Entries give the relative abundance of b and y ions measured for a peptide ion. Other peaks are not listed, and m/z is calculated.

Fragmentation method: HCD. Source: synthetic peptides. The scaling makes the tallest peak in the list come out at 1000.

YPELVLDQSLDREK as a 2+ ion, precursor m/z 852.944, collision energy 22
147.1128 [113] <y1>
390.1660 [152] <b3>
432.2565 [579] <y3>
503.2500 [203] <b4>
602.3184 [393] <b5>
658.3644 [229] <y11++>
715.4025 [255] <b6>
722.8857 [405] <y12++>
747.3995 [127] <y6>
771.4121 [725] <y13++>
779.8910 [361] <b13++>
830.4294 [991] <b7>
875.4581 [1000] <y7>
990.4850 [291] <y8>
1103.5691 [479] <y9>
1202.6376 [232] <y10>
1273.6311 [422] <b11>
1429.7322 [102] <b12>
1444.7642 [137] <y12>
1558.7748 [170] <b13>

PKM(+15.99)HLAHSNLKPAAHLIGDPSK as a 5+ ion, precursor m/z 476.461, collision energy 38
147.1128 [272] <y1>
226.1550 [167] <b2>
234.1448 [302] <y2>
331.1976 [1000] <y3>
373.1904 [30] <b3>
416.2184 [96] <b7++>
433.7402 [27] <y8++>
459.7343 [88] <b8++>
503.2460 [208] <y5>
504.9417 [26] <b14+++>
510.2493 [34] <b4>
516.7558 [214] <b9++>
550.6279 [78] <b15+++>
553.3036 [108] <y11++>
573.2979 [63] <b10++>
616.3301 [203] <y6>
623.3334 [30] <b5>
694.3705 [33] <b6>
729.4141 [78] <y7>

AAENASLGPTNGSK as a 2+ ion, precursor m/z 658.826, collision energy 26
143.0815 [129] <b2>
147.1128 [17] <y1>
234.1448 [17] <y2>
272.1241 [93] <b3>
291.1663 [54] <y3>
386.1670 [105] <b4>
405.2092 [41] <y4>
430.7273 [6] <y9++>
457.2041 [239] <b5>
466.2458 [8] <y10++>
506.2569 [10] <y5>
523.2673 [20] <y11++>
544.2361 [60] <b6>
587.7886 [70] <y12++>
603.3097 [280] <y6>
623.3071 [27] <y13++>
657.3203 [79] <b7>
660.3311 [1000] <y7>
714.3417 [42] <b8>
773.4152 [340] <y8>
860.4472 [696] <y9>
912.4421 [8] <b10>
931.4843 [217] <y10>
1026.4851 [8] <b11>
1045.5272 [214] <y11>
1083.5065 [10] <b12>
1170.5386 [4] <b13>
1174.5698 [58] <y12>

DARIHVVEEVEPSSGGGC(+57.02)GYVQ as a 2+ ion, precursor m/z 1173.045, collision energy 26
147.0764 [85] <y1>
246.1448 [99] <y2>
343.1725 [43] <b3>
409.2082 [15] <y3>
456.2565 [74] <b4>
466.2296 [17] <y4>
593.3154 [129] <b5>
626.2603 [35] <y5>
683.2817 [62] <y6>
692.3839 [257] <b6>
740.3032 [49] <y7>
791.4523 [253] <b7>
797.3246 [82] <y8>
831.9077 [20] <b16++>
860.4185 [21] <b17++>
884.3567 [91] <y9>
920.4948 [166] <b8>
940.4338 [112] <b18++>
968.9445 [328] <b19++>
971.3887 [31] <y10>
1049.5375 [176] <b9>
1050.4762 [849] <b20++>
1068.4415 [993] <y11>
1080.0129 [14] <y20++>
1100.0104 [1000] <b21++>
1115.5315 [129] <y21++>
1148.6058 [388] <b10>
1197.4841 [136] <y12>
1277.6484 [832] <b11>
1296.5525 [31] <y13>
1374.7012 [23] <b12>
1461.7333 [36] <b13>
1548.7653 [25] <b14>

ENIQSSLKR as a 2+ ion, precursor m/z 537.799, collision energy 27
175.1190 [259] <y1>
244.0928 [839] <b2>
295.6847 [7] <y5++>
303.2139 [100] <y2>
357.1768 [230] <b3>
359.7140 [115] <y6++>
416.2560 [475] <y7++>
473.2774 [342] <y8++>
485.2354 [53] <b4>
503.3300 [271] <y4>
572.2675 [22] <b5>
590.3621 [1000] <y5>
659.2995 [8] <b6>
718.4206 [916] <y6>
772.3835 [8] <b7>
831.5047 [295] <y7>
900.4785 [9] <b8>
945.5476 [12] <y8>

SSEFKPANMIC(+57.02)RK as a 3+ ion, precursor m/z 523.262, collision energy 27
147.1128 [111] <y1>
175.0713 [428] <b2>
288.6679 [40] <y4++>
303.2139 [29] <y2>
304.1139 [120] <b3>
354.1882 [85] <y5++>
411.2097 [75] <y6++>
431.2087 [93] <b8++>
451.1823 [51] <b4>
463.2446 [488] <y3>
495.2546 [712] <y8++>
559.3021 [446] <y9++>
576.3286 [436] <y4>
579.2773 [49] <b5>
632.8363 [809] <y10++>
697.3576 [1000] <y11++>
707.3691 [181] <y5>
711.3369 [32] <b12++>
740.8736 [353] <y12++>
747.3672 [59] <b7>
821.4120 [47] <y6>
861.4101 [314] <b8>
892.4492 [23] <y7>
989.5019 [345] <y8>
992.4506 [97] <b9>

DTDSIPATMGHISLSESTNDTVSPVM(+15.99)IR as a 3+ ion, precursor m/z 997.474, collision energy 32
175.1190 [397] <y1>
217.0819 [849] <b2>
288.2030 [96] <y2>
332.1089 [323] <b3>
419.1409 [959] <b4>
435.2384 [110] <y3>
532.2249 [87] <b5>
631.3596 [659] <y5>
718.3916 [1000] <y6>
817.4600 [436] <y7>
918.5077 [318] <y8>
1033.5347 [170] <y9>
1147.5776 [203] <y10>
1230.0989 [408] <y23++>
1248.6252 [64] <y11>
1335.6573 [122] <y12>
1464.6998 [58] <y13>
1551.7319 [117] <y14>
1751.8480 [154] <y16>

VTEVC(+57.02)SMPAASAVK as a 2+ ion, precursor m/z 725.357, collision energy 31
147.1128 [47] <y1>
201.1234 [226] <b2>
246.1812 [22] <y2>
317.2183 [59] <y3>
330.1660 [364] <b3>
404.2504 [122] <y4>
429.2344 [85] <b4>
475.2875 [71] <y5>
511.2439 [79] <y10++>
546.3246 [21] <y6>
560.7781 [66] <y11++>
643.3774 [902] <y7>
676.2971 [17] <b6>
774.4178 [240] <y8>
861.4499 [500] <y9>
1021.4805 [1000] <y10>
1120.5490 [323] <y11>
1249.5916 [151] <y12>

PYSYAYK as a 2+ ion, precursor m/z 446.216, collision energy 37
147.1128 [1000] <y1>
261.1234 [215] <b2>
310.1761 [659] <y2>
348.1554 [109] <b3>
381.2133 [194] <y3>
544.2766 [160] <y4>
631.3086 [218] <y5>
794.3719 [198] <y6>

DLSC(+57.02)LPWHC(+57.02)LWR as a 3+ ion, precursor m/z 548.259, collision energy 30
175.1190 [126] <y1>
229.1183 [280] <b2>
316.1503 [45] <b3>
361.1983 [35] <y2>
386.1896 [104] <y5++>
474.2823 [50] <y3>
479.2292 [102] <y6++>
527.7556 [965] <y7++>
584.2977 [317] <y8++>
634.3130 [206] <y4>
664.3130 [102] <y9++>
707.8290 [1000] <y10++>
771.3719 [323] <y5>
957.4512 [135] <y6>
1054.5039 [772] <y7>
1167.5880 [62] <y8>